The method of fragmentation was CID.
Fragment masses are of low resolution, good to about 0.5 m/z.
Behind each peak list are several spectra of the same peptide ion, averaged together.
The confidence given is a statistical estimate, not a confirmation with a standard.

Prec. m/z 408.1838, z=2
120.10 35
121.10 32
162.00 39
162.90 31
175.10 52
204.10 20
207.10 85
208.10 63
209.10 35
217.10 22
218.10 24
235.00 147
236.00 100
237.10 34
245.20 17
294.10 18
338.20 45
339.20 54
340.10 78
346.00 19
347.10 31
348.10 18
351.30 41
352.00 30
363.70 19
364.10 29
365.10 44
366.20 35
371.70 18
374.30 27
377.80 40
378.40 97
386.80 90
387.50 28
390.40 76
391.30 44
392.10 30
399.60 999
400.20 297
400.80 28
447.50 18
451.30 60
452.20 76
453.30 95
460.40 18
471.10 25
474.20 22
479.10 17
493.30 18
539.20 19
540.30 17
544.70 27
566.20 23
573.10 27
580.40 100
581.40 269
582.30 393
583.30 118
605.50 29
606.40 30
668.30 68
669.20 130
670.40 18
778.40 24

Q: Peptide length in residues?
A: The peptide is 7 residues long.

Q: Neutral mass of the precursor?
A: Evaluating 2 × (m/z − 1.00728) gives 814.353 Da.

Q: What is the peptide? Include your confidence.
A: M[+15.9949]SESAFK - near certain

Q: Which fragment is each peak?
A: 207.10 = a2, 217.10 = b2-H2O, 235.00 = b2, 294.10 = y2, 364.10 = b3, 365.10 = y3, 399.60 = prec-H2O^2, 452.20 = y4, 581.40 = y5, 668.30 = y6, 669.20 = b6